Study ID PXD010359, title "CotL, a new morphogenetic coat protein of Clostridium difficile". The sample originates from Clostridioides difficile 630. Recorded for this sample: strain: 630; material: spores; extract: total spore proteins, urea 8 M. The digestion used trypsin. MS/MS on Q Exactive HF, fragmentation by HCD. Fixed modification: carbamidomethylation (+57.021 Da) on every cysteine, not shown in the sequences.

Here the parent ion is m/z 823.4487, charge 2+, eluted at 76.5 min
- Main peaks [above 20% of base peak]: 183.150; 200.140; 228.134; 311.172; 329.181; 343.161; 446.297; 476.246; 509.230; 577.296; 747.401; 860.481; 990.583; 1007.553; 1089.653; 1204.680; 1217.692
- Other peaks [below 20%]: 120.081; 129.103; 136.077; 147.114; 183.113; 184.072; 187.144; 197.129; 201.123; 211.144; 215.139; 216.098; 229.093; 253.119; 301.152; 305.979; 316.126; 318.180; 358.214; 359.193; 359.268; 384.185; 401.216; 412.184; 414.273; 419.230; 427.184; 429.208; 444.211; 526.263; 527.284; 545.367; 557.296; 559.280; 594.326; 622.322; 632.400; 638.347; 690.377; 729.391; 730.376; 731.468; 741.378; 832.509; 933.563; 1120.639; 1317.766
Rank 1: LSNNPIFIGITGTNGK
Estimated probability: 99%
Other candidates: none in contention
Modified residues: none
Chemical formula: C73H120N20O23
Monoisotopic mass: 1644.8835 Da
Explained intensity: 57%
From protein: UDP-N-acetylmuramoylalanine--D-glutamate ligase (murD, Q182Y7)
Taxon: Clostridioides difficile
Neutral mass: 1644.883 Da
Fragment matches: immonium F (120.081); y1-H2O (129.103); y1 (147.114); b2-H2O (183.113); int(PI-CO) (183.150); int(IT-CO) (187.144); int(IT-H2O) (197.129); b2 (201.123); int(PI) (211.144); int(IT) (215.139); int(TN) (216.098); int(NN) (229.093); y3-NH3 (301.152); int(SNN) (316.126); y3 (318.180); int(GITG) (329.181); int(PIF) (358.214); y4-H2O (401.216); b4-NH3 (412.184); y4 (419.230); b4 (429.208); y5 (476.246); b5-NH3 (509.230); b5 (526.263); y6-H2O (559.280); y6 (577.296); b6-NH3 (622.322); y7 (690.377); y8-H2O (729.391); y8-NH3 (730.376); y8 (747.401); y9 (860.481); y10 (1007.553); y11 (1120.639); y12 (1217.692)